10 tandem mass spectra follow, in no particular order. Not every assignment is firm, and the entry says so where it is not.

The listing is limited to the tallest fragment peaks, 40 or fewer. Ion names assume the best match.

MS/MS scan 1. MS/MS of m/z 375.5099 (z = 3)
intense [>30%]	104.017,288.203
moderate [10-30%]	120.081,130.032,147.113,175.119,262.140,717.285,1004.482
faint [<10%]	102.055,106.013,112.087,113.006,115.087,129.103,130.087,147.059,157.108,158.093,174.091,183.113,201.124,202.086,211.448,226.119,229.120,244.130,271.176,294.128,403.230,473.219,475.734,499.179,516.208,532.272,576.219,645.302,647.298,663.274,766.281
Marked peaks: y2 at 288.203, y1 at 175.119, immonium F at 120.081, y2-NH3 at 271.176, y1-NH3 at 158.093, y3 at 403.230, y7++ at 475.734, immonium R-NH3 at 112.087, a1 at 147.059, y5 at 647.298, int RDED at 516.208, b4-NH3 at 576.219, y4 at 532.272, a2 at 294.128, immonium E at 102.055, y1-H2O at 157.108
Match: C[+71.0371]FRDEDLR (prob. 0.90)

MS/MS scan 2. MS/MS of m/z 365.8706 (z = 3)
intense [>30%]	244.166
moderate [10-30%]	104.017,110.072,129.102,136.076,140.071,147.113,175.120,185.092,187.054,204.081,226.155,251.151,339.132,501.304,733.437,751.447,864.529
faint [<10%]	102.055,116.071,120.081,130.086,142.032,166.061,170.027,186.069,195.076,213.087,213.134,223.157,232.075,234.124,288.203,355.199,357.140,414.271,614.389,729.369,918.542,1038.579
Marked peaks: y2 at 244.166, y4 at 501.304, y1-H2O at 129.102, int LH at 251.151, immonium H at 110.072, y6 at 751.447, y1 at 147.113, y2-H2O at 226.155, a2 at 204.081, y7 at 864.529, y6-H2O at 733.437, y1-NH3 at 130.086, y5 at 614.389, int LH-CO at 223.157, y3-H2O at 355.199, y8 at 1038.579, b2 at 232.075, immonium E at 102.055
Match: GC[+71.0371]LHLKEPK (prob. 0.90)

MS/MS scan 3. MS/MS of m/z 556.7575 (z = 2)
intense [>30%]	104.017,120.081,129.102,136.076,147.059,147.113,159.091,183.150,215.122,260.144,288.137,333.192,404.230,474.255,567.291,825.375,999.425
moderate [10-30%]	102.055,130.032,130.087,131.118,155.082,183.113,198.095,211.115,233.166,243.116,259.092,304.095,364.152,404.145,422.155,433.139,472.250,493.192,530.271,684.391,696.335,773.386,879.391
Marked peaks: a2 at 260.144, y2 at 333.192, y6 at 825.375, y7 at 999.425, y1 at 147.113, immonium W at 159.091, immonium Y at 136.076, y1-H2O at 129.102, y3 at 404.230, y4 at 567.291, b2 at 288.137, y1-NH3 at 130.087, int C[+71.0371]EE at 433.139, int EEY-H2O at 404.145, y5 at 696.335, int EEYA at 493.192, int EEY at 422.155, immonium E at 102.055, int EE at 259.092, int C[+71.0371]E at 304.095, int EYA at 364.152
Match: LC[+71.0371]EEYAWK (prob. 0.90)

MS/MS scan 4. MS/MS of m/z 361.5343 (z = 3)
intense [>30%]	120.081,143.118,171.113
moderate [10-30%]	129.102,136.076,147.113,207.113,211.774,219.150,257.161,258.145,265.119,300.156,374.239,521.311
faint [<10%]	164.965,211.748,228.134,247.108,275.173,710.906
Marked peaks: immonium F at 120.081, a2 at 143.118, b2 at 171.113, y2-NH3 at 258.145, y2-H2O at 257.161, y3 at 374.239, y1-H2O at 129.102, y4 at 521.311, y1 at 147.113, b3 at 300.156, immonium Y at 136.076, int VQ at 228.134, y2 at 275.173
Match: GIEYVFVQK (prob. 0.99)
Precursor error: +0.3 ppm; Order not fixed by the main ion series: G1-I2, Y4-V5

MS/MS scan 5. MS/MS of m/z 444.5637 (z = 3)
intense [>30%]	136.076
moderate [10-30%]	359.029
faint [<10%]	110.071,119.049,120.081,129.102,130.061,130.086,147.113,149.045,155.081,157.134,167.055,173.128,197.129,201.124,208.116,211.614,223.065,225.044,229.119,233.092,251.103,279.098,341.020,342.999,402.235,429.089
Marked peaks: immonium Y at 136.076, y1-H2O at 129.102, a2 at 157.134, immonium H at 110.071, y1-NH3 at 130.086, y1 at 147.113
Match: ALTTPHGLGYC[+71.0371]K (prob. 0.60)

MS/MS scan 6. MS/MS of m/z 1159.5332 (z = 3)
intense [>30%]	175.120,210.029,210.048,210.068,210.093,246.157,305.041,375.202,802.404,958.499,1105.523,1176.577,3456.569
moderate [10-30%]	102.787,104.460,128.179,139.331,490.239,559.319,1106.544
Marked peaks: y2 at 246.157, y9 at 958.499, y11 at 1176.577, y3 at 375.202, y1 at 175.120, y10 at 1105.523, y7 at 802.404, y5 at 559.319
Match: YGFDAETC[+71.0371]AVLTSIDEQSADIAM[+15.9949]GVDQALEAR (prob. 0.90)

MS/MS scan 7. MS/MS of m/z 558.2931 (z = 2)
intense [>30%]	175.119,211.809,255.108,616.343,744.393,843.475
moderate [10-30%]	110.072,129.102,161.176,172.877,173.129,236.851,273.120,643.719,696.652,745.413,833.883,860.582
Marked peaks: y1 at 175.119, y7 at 843.475, y5 at 616.343, b3-H2O at 255.108, b3 at 273.120
Match: NGTVQNVVER (prob. 0.90)
Precursor error: -1.3 ppm; Order not fixed by the main ion series: N1-T3, V4-Q5, N6-E9

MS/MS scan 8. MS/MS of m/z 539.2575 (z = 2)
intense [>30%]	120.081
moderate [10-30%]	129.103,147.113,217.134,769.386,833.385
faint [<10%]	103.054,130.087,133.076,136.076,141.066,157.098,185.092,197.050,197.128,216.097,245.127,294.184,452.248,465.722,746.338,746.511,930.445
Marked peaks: immonium F at 120.081, y7 at 833.385, y1 at 147.113, y1-H2O at 129.103, y7-CH4SO at 769.386, a2 at 217.134, y8++ at 465.722, int PS at 185.092, y8 at 930.445, y1-NH3 at 130.087, b2 at 245.127, int PS-CO at 157.098, y4 at 452.248, y2 at 294.184
Match: FPSFM(ox)SAFK (prob. 0.99)
Precursor error: +0.3 ppm; Order not fixed by the main ion series: S3-M5, S6-A7

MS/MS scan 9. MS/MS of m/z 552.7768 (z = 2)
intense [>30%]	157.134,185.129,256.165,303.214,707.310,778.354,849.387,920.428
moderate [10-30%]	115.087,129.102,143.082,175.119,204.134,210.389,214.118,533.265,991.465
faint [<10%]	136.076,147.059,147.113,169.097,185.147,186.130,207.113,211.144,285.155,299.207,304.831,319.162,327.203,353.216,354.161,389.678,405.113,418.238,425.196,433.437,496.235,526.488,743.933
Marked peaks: b2 at 185.129, y8 at 920.428, y2 at 303.214, a2 at 157.134, b3 at 256.165, y6 at 778.354, y7 at 849.387, y5 at 707.310, y9 at 991.465, y1 at 175.119, int AAA at 214.118, int AA at 143.082, int AA-CO at 115.087, y4 at 533.265, int AAAA at 285.155, y7++ at 425.196, y9++ at 496.235, b4 at 327.203, y3 at 418.238, y6++ at 389.678, a4 at 299.207, y5++ at 354.161, b2 13C at 186.130
Match: IAAAAC[+71.0371]DDKR (prob. 0.90)

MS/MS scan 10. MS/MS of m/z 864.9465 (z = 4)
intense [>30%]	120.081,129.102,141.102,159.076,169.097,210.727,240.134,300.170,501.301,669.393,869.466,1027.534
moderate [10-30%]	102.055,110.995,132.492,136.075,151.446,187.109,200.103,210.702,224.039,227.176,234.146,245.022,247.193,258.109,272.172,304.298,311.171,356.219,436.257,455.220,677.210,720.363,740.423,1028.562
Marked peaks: y7 at 669.393, y1-H2O at 129.102, y5 at 501.301, y11 at 1027.534, b2 at 300.170, int PAA at 240.134, y9 at 869.466, y8 at 740.423, int AAG at 200.103, a2 at 272.172, y2 at 234.146, immonium E at 102.055, b6 at 720.363, immonium Y at 136.075, int PAAA at 311.171
Match: IWLSGYLSAQSVSAQEAAGTPAAAVSAEAPAPAVSK (prob. 0.60)

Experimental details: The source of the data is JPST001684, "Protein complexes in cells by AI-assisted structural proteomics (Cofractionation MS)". Species sampled: Bacillus subtilis subsp. subtilis str. 168. Digestion was done with trypsin. MS/MS acquired on Q Exactive.